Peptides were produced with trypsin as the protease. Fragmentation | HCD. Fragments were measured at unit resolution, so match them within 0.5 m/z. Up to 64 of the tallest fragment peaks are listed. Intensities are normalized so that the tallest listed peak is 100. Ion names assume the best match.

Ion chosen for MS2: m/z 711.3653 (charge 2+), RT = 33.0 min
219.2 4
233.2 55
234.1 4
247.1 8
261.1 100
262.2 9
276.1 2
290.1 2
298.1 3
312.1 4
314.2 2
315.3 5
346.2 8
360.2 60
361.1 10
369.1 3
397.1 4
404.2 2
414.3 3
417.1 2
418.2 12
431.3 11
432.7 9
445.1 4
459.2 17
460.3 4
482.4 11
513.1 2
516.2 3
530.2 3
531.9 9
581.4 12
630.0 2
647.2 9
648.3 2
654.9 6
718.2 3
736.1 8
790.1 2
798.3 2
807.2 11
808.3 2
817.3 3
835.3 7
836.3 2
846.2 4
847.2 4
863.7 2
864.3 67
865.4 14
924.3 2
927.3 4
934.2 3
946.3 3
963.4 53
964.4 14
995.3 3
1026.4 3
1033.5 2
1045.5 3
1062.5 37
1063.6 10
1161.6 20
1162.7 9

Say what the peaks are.
y3 (418.2); y6 (647.2); y7 (807.2); y7^2 (404.2); y8 (864.3); y8^2 (432.7); y9 (963.4); y9^2 (482.4); y10 (1062.5); y10^2 (531.9); y11 (1161.6); y11^2 (581.4); y12^2 (654.9); b2 (261.1); b3 (360.2); b4 (459.2); y4-17 (516.2); y10-17 (1045.5); a2 (233.2); a4 (431.3); a5 (530.2); b3+i (361.1); b4+i (460.3); y6+i (648.3); y7+i (808.3); y8+i (865.4); y9+i (964.4); y10+i (1063.6); y11+i (1162.7)

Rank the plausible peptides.
- LFVVVGC(+57.02)GGDRDK - firm, 99%

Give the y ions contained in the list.
y3, y6, y7, y8, y9, y10, y11 and y12.